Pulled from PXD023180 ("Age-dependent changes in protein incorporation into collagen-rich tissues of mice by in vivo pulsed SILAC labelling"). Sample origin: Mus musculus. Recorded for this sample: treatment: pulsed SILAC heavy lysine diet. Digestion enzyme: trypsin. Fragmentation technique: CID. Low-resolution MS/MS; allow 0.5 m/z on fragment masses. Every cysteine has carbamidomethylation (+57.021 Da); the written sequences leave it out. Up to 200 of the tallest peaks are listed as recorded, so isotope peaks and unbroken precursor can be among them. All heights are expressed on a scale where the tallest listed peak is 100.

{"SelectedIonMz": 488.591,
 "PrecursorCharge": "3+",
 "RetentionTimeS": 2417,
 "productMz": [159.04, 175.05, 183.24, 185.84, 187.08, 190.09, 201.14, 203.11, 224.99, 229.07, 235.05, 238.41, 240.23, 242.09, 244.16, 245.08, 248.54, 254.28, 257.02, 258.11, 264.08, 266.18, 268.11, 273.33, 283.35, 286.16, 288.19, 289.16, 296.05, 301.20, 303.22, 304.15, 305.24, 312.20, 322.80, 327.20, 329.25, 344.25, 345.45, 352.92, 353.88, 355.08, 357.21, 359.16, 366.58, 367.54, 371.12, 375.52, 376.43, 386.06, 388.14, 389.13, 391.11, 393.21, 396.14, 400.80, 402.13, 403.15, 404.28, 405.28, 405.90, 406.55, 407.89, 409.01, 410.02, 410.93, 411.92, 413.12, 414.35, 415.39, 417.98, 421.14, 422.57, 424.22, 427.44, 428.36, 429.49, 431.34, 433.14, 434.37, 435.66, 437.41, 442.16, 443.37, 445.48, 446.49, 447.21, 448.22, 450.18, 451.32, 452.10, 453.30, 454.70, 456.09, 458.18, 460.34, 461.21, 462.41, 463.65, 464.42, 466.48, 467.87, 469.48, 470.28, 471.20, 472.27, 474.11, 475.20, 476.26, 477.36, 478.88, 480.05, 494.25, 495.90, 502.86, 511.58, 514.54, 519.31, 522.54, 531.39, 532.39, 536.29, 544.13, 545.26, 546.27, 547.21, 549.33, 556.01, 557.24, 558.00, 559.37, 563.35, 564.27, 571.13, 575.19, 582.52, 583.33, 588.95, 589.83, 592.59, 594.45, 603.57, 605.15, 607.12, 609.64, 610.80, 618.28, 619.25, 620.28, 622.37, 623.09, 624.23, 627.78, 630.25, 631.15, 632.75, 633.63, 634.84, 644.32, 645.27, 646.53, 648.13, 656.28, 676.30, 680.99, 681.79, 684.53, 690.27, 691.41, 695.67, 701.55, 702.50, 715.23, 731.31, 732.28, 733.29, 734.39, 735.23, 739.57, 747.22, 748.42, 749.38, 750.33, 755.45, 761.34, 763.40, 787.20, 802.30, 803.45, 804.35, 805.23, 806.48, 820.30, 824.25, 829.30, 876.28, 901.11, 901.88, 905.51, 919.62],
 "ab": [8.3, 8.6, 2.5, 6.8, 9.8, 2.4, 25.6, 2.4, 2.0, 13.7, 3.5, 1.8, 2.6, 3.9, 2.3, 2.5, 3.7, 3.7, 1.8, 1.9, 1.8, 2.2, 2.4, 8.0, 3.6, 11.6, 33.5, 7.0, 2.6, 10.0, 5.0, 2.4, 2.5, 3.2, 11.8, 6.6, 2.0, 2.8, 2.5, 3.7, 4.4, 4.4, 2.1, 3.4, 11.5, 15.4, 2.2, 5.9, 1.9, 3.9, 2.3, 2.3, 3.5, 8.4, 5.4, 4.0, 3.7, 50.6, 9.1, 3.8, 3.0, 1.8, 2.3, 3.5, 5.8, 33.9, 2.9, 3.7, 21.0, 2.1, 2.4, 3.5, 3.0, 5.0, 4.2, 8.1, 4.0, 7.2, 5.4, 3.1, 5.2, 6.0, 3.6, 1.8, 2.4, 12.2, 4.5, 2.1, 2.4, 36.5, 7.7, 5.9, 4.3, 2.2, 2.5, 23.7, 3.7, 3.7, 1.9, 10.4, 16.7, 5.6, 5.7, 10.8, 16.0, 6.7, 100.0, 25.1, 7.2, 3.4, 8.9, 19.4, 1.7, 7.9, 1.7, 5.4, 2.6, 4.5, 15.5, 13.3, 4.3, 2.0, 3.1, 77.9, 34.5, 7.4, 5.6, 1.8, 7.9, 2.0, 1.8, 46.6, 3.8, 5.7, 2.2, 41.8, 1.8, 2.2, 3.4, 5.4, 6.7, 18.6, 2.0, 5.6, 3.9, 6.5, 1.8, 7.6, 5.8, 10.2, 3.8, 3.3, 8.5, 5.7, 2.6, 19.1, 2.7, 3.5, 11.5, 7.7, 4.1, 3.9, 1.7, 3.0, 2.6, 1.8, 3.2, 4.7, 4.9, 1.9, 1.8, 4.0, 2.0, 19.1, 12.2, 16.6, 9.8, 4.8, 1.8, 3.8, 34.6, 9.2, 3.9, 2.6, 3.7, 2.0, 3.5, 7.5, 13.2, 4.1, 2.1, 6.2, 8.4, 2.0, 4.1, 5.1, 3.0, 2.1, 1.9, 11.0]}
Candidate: DGQPHVVSVAADLR - secure, 99%
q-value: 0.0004
Observed mass: 1462.751 Da
Explained peaks: 175.05 = y1+; 288.19 = y2+; 301.20 = b3+; 322.80 = y6++; 403.15 = y3+; 404.28 = y3+ M+1; 410.93 = b8++; 451.32 = b9-H2O++; 460.34 = b9++; 474.11 = y4+; 475.20 = y4+ M+1; 531.39 = b11++; 545.26 = y5+; 546.27 = y5+ M+1; 582.52 = y11++; 644.32 = y6+; 731.31 = y7+; 733.29 = b7+; 734.39 = b7+ M+1; 820.30 = b8+